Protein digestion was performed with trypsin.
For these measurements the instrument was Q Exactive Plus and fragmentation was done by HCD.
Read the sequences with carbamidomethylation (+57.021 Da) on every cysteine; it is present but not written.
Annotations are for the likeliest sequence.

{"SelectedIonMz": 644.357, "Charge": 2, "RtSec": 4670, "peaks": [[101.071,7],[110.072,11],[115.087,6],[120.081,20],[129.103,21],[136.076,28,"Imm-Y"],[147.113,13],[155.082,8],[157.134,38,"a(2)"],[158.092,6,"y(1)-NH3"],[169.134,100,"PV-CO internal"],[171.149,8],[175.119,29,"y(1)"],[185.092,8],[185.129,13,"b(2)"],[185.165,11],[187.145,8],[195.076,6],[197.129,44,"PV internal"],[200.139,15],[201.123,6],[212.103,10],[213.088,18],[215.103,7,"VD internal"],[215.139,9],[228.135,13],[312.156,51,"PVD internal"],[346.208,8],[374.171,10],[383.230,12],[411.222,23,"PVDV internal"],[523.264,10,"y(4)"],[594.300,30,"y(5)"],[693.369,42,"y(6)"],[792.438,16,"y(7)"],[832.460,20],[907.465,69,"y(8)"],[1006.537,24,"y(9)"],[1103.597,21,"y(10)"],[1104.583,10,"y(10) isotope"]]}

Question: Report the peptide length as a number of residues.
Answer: Its length is 12 residues.

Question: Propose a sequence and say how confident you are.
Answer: ALPVDVVANAYR - 0.99

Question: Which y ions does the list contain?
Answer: y1, y4, y5, y6, y7, y8, y9 and y10.

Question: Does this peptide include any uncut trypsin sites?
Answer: Zero missed sites.

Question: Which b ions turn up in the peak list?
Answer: b2.

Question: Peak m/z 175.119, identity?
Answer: That's y(1) at m/z 175.119, in other words the last residue (R), charge 1+.